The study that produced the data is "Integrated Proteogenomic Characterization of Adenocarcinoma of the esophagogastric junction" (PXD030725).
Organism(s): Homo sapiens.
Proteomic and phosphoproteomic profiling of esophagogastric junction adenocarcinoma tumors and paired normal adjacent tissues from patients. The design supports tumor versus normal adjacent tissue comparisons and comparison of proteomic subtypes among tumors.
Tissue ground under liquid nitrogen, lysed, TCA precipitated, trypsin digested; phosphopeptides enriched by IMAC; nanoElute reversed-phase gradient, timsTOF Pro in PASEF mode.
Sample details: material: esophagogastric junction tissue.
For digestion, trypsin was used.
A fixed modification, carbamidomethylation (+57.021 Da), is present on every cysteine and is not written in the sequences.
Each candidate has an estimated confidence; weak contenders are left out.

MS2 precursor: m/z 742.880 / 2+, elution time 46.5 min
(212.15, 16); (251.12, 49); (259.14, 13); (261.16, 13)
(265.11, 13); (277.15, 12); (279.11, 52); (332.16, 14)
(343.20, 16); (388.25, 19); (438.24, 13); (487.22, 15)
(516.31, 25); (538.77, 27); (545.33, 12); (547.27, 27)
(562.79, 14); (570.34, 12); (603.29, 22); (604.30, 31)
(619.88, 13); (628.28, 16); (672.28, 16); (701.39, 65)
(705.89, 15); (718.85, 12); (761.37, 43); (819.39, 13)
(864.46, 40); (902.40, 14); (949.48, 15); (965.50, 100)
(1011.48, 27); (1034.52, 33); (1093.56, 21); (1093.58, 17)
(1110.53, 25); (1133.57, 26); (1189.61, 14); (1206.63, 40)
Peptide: FMLQTYGQQLQK
Estimated confidence: 0.99
Calculated mass: 1483.7493 Da; Explained intensity: 54%; Bond coverage: 7 of 11; Termini: one end was not made by the enzyme; Order taken from the database: F1-M2, G7-Q8, L10-K12
What each peak is:
388.25 y3
516.31 y4
701.39 y6
864.46 y7
965.50 y8
1093.56 y9
547.27 y9 2+
1206.63 y10
279.11 b2
538.77 y9-NH3 2+
1189.61 y10-NH3
603.29 b5-H2O
251.12 a2
265.11 int(TY)
343.20 int(LQT)